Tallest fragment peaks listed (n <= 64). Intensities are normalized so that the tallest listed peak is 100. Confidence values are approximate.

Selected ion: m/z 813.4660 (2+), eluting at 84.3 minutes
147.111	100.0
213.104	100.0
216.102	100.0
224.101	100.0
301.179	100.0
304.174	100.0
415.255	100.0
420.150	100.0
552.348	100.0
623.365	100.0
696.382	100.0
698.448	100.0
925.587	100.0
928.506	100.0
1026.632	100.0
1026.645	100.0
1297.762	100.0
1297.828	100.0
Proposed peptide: TGGLGDVTGGLPIELVK (high)
Modifications: none; Error: +8.5 ppm; Explained intensity: 39%; Bonds covered: 6 of 16; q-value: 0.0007; Order not fixed by the main ion series: T1-G3, G5-V7, G9-L11, P12-V16
Peak annotations: y_1 at 147.111 | b_3 at 216.102 | int. PIELV at 552.348 | y_6 at 698.448 | y_9 at 925.587 | y_10 at 1026.632 | y_13 at 1297.762

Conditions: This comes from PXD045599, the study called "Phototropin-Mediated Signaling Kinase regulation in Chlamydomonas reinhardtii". Source species: Chlamydomonas reinhardtii. Enzyme used for proteolysis: trypsin. Data acquired on TripleTOF 5600.